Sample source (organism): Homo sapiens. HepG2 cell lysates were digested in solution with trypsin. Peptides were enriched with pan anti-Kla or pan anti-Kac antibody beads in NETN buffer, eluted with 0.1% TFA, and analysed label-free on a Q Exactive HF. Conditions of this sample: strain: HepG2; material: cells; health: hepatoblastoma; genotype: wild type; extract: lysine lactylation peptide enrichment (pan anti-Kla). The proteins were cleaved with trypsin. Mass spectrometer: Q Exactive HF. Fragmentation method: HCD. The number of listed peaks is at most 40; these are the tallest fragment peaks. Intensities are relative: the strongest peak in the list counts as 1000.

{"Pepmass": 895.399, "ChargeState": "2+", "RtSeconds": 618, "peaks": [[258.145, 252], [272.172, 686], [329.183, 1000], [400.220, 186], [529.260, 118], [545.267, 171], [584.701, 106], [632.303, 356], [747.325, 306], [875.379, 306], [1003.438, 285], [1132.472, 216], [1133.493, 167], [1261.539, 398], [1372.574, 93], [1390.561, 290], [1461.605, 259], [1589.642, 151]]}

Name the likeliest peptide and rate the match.
K(lac)GAAEEEQQDSGSEPR
Estimated confidence: 90%

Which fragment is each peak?
- b2, 258.145
- y2, 272.172
- b3, 329.183
- b4, 400.220
- b5, 529.260
- y5, 545.267
- y6, 632.303
- y7, 747.325
- y8, 875.379
- y9, 1003.438
- y10, 1132.472
- y11, 1261.539
- b13-NH3, 1372.574
- y12, 1390.561
- y13, 1461.605
- y15, 1589.642

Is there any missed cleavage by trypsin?
Zero missed sites.

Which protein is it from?
Probable ATP-dependent RNA helicase DDX41 (DDX41, Q9UJV9), residues 56 to 71.